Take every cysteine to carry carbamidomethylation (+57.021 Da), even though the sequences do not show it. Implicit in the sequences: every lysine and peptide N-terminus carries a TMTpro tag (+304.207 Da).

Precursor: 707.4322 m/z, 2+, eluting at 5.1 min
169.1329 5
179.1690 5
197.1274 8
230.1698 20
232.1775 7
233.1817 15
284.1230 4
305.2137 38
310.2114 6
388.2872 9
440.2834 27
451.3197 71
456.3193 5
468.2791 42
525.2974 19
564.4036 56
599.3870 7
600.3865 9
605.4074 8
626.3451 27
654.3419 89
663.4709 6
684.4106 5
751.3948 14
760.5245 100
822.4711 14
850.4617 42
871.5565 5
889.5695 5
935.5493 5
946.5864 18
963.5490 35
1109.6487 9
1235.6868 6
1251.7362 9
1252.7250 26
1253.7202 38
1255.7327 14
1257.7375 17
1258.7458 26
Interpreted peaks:
| m/z | ion |
|---|---|
| 169.13 | internal-PV-CO |
| 197.13 | internal-PV |
| 284.12 | internal-GEP |
| 305.21 | whole tag |
| 310.21 | internal-PVI |
| 440.28 | a1 |
| 451.32 | y1 |
| 468.28 | b1 |
| 525.30 | b2 |
| 564.40 | y2 |
| 626.35 | a3 |
| 654.34 | b3 |
| 663.47 | y3 |
| 751.39 | b4 |
| 760.52 | y4 |
| 822.47 | a5 |
| 850.46 | b5 |
| 871.56 | y5-H2O |
| 889.57 | y5 |
| 935.55 | a6 |
| 946.59 | y6 |
| 963.55 | b6 |
Sequence: YGEPVIK
Confidence: 99%
Mods: only the fixed ones
Error: -1.8 ppm
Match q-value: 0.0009
From protein: Saccharopine dehydrogenase-like oxidoreductase (SCCPDH, Q8NBX0)
Location: 105-111
Measured neutral mass: 1412.850 Da

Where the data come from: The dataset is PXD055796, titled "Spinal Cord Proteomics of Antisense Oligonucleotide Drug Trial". The sample material stems from Homo sapiens. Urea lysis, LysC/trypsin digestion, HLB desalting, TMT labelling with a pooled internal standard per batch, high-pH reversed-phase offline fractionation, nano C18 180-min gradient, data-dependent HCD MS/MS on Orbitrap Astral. Sample details: run type: fraction series; material: spinal cord tissue; extract: high-pH reversed-phase peptide fraction; fraction: 87. Digestion protease: trypsin. Instrument: Orbitrap Astral, HCD.